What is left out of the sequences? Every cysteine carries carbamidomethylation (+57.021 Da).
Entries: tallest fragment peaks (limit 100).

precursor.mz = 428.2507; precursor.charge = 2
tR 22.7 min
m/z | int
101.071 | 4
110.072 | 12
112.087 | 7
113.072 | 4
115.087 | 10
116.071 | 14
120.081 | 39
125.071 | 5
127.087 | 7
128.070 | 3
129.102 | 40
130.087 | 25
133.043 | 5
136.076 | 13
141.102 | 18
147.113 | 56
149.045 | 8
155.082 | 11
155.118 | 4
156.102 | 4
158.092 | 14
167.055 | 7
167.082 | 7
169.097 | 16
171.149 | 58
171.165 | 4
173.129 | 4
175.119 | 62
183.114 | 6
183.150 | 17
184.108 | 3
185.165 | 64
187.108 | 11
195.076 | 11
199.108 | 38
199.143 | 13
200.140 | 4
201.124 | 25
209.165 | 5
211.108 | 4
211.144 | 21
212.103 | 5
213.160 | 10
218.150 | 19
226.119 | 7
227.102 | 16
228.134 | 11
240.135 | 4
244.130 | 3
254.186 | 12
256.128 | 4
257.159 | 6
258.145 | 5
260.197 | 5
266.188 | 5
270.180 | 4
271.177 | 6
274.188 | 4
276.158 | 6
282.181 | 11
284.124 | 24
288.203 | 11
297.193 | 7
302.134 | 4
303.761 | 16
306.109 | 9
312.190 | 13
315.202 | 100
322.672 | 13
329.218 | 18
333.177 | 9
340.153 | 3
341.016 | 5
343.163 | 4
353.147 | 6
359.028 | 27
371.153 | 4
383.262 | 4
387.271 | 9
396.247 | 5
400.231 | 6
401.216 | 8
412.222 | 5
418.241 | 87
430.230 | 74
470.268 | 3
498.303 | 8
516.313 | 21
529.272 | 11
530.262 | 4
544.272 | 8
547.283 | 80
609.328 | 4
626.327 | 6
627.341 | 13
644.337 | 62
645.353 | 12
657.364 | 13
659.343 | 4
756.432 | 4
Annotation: 147.113 is y1; 276.158 is y2; 333.177 is y3; 430.230 is y4; 544.272 is y5; 657.364 is y6; 756.432 is y7; 199.143 is b2; 129.102 is y1-H2O; 130.087 is y1-NH3; 258.145 is y2-H2O; 412.222 is y4-H2O; 171.149 is a2
Possible sequences:
1. VVLNPGEK: 0.99
PTMs: none
Formula: C38H66N10O12
Theoretical neutral mass: 854.4862 Da
Explained intensity: 20%
Bonds covered: 7 of 7
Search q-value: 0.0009
Measured neutral mass: 854.487 Da

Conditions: Sample species: Drosophila melanogaster. The sample: extract: affinity pull-down. The peptides result from digestion with trypsin. Instrument: Q Exactive; fragmentation: HCD.